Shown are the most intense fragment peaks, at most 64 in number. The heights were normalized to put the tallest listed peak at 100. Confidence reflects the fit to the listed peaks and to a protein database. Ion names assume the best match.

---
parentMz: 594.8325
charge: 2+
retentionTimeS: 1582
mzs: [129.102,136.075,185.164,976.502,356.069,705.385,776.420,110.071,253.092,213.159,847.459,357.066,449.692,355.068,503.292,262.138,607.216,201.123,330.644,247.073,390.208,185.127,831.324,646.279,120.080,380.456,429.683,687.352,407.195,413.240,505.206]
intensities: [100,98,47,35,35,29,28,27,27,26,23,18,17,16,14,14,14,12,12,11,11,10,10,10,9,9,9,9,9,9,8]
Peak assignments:
y3 390.208
y4 503.292
y6 705.385
y7 776.420
y8 847.459
y9 976.502
b2 213.159
b4 413.240
a2 185.164
Best candidate: VLEAATTLSQR (firm)
Modifications: none
Chemical formula: C50H89N15O18
Calculated monoisotopic mass: 1187.6510 Da
Precursor mass error: -0.5 ppm
Matched intensity: 31%
Bond coverage: 6 of 10
Protein: ESX-1 secretion system protein EccA1 (eccA1, A0QNI9)
Order taken from the database: V1-L2, S9-R11

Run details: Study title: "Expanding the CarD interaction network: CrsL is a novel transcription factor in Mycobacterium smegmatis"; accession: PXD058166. Species sampled: Mycolicibacterium smegmatis. The protease here was trypsin. Run on Orbitrap Fusion Lumos, fragmented with HCD.